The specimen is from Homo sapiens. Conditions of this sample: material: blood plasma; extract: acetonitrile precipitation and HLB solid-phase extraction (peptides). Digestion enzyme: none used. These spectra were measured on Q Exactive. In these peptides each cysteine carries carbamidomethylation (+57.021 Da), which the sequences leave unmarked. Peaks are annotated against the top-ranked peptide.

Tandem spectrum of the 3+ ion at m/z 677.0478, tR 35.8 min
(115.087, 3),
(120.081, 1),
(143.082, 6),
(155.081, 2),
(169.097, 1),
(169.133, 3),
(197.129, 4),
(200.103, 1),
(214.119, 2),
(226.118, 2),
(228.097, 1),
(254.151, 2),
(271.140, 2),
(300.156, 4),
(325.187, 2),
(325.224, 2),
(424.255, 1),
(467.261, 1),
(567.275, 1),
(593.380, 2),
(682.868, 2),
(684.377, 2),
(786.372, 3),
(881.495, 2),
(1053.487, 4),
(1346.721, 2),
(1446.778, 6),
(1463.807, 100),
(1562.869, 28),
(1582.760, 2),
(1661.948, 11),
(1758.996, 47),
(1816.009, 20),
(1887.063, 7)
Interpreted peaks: 197.129 = y3²⁺ +FKV; 1463.807 = y12; 1562.869 = y13 +V; 1661.948 = y14 +V; 1758.996 = y15 +P; 1816.009 = y16 +G; 1887.063 = y17 +A; 143.082 = b2 +AA; 214.119 = b3 +A; 271.140 = b4 +G; 467.261 = b6 +PV; 1446.778 = y12-NH3; 115.087 = a2; 155.081 = internal-GP; 200.103 = internal-AAG; 226.118 = internal-AGP; 254.151 = internal-GPV; 325.187 = internal-AGPV; 120.081 = Imm-F
Call: AAAGPVVPPCPGRIRHFKV
Est. probability: 0.90
Theoretical neutral mass: 2028.1204 Da
Precursor error: +0.6 ppm
Matched intensity: 89%
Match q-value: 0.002
From protein: Alpha-2-HS-glycoprotein (AHSG, P02765)
Species: Homo sapiens
Order not shown by the fragments: P8-H16, F17-V19